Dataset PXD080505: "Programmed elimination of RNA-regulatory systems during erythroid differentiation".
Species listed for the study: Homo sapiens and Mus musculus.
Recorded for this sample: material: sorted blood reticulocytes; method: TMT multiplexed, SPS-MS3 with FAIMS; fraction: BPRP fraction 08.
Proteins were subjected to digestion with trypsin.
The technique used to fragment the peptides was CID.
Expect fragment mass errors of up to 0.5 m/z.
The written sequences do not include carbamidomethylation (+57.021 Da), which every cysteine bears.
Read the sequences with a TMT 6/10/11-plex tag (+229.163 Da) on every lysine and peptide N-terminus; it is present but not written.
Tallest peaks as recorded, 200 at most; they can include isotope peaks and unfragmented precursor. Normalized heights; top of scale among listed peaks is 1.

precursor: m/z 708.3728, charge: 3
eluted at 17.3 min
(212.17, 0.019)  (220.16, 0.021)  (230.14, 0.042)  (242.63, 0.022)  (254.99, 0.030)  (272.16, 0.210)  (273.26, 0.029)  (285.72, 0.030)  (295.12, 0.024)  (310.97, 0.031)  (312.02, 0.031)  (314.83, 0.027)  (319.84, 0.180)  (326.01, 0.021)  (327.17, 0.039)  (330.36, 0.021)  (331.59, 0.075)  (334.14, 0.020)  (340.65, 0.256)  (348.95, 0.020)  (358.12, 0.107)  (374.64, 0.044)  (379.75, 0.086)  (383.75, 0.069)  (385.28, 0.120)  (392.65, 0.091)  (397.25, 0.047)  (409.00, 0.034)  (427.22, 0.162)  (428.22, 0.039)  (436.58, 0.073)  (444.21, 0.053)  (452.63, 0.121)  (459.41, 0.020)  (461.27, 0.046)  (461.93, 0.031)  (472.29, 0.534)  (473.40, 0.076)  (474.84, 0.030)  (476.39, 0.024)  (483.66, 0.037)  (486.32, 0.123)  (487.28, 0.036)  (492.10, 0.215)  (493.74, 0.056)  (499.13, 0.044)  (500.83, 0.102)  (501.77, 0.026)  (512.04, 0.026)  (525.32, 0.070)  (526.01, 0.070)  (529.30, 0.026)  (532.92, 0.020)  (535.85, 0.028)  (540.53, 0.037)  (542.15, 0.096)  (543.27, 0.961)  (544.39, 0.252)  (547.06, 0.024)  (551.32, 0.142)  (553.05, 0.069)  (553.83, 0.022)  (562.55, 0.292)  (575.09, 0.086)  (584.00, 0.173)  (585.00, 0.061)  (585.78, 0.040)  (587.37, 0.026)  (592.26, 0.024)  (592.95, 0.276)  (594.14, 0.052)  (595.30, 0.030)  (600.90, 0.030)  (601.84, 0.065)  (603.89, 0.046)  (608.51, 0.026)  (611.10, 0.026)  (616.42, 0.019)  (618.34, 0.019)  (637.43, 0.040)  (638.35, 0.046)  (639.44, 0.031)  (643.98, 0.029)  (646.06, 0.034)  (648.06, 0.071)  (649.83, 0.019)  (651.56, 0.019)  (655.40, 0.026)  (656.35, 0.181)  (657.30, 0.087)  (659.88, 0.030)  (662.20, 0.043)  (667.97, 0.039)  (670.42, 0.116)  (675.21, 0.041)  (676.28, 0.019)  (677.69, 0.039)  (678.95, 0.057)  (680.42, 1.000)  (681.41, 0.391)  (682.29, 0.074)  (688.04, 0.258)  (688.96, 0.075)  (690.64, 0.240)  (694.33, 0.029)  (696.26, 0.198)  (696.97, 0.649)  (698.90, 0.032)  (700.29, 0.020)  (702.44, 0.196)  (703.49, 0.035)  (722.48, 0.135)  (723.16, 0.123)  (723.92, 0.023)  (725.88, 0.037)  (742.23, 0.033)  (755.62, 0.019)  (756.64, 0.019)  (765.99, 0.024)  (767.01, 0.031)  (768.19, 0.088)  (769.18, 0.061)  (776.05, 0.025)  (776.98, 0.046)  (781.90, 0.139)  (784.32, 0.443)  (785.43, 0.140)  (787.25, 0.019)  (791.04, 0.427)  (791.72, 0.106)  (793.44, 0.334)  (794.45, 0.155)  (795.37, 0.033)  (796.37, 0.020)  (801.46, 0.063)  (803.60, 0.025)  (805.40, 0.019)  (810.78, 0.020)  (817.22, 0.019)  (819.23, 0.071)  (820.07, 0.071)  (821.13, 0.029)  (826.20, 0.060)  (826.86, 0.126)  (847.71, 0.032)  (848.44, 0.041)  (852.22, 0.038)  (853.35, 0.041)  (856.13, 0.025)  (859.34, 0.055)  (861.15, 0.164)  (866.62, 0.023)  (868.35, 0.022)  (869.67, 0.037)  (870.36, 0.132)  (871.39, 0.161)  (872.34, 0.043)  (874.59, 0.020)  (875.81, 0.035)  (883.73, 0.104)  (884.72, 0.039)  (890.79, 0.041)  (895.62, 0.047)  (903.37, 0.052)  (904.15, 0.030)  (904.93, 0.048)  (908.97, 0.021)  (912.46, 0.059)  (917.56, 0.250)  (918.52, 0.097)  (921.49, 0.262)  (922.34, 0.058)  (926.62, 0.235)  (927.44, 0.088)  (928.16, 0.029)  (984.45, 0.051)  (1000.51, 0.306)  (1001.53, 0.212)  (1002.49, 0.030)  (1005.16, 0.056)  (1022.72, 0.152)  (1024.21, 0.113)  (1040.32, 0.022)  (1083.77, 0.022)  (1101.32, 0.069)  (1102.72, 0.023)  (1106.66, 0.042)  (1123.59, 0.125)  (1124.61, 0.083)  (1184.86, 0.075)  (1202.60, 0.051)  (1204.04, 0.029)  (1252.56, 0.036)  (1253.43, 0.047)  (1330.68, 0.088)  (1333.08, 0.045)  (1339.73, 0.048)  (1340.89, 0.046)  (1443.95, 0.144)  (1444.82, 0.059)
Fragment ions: 272.16 y2+, 385.28 y3+, 486.32 y4+, 543.27 y5+, 680.42 y6+, 340.65 y6++, 793.44 y7+, 921.49 y8+, 1123.59 y10+, 562.55 y10++, 1252.56 y11+, 1339.73 y12+, 670.42 y12++, 826.86 y15++, 883.73 y16++, 358.12 b1+, 472.29 b2+, 656.35 b4+, 784.32 b5+, 871.39 b6+, 1000.51 b7+, 1202.60 b9+, 1330.68 b10+, 722.48 b11++, 791.04 b12++, 870.36 b14++, 926.62 b15++, 525.32 y5-H2O+, 638.35 b4-H2O+, 592.95 b9-H2O++, 781.90 b12-H2O++, 861.15 b14-H2O++, 917.56 b15-H2O++, 444.21 a2+, 551.32 b3-H2O+ or b8++, 702.44 parent-H2O+++, 473.40 b2+ 13C, 487.28 y4+ 13C, 544.39 y5+ 13C, 657.30 b4+ 13C, 681.41 y6+ 13C, 785.43 b5+ 13C, 794.45 y7+ 13C, 872.34 b6+ 13C, 922.34 y8+ 13C, 1001.53 b7+ 13C, 1124.61 y10+ 13C, 1340.89 y12+ 13C
Assignment: QNPSQSETTQLHGTLPR [probable]
Mods: only the fixed ones
Formula: C86[13C]4H148N27[15N]O31
Precursor error: -0.2 ppm
Explained intensity: 54%
Bond coverage: 13 of 16
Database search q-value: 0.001
Taxon: Mus musculus